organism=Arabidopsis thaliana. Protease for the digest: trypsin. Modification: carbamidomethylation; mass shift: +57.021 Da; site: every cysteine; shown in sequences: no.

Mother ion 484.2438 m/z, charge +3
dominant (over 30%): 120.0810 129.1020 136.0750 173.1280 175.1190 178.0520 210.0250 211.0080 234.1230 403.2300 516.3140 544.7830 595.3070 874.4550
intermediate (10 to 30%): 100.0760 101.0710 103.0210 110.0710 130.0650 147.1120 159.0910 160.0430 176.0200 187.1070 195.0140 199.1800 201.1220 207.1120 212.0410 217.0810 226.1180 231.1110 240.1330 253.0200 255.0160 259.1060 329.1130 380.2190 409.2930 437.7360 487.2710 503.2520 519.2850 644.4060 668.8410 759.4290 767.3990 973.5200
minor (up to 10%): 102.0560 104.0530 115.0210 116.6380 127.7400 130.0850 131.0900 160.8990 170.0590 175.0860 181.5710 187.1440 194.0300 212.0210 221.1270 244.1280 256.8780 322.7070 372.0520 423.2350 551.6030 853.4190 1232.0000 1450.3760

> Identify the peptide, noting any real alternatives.
1. NFTDVDDKIIDR: 99%

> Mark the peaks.
imm F 120.0810
y3 403.2300
y1 175.1190
a2 234.1230
y10(2+) 595.3070
y4 516.3140
y9(2+) 544.7830
y7 874.4550
y7(2+) 437.7360
y8(2+) 487.2710
y6 759.4290
y6(2+) 380.2190
y5 644.4060
y8 973.5200
y11(2+) 668.8410
y5(2+) 322.7070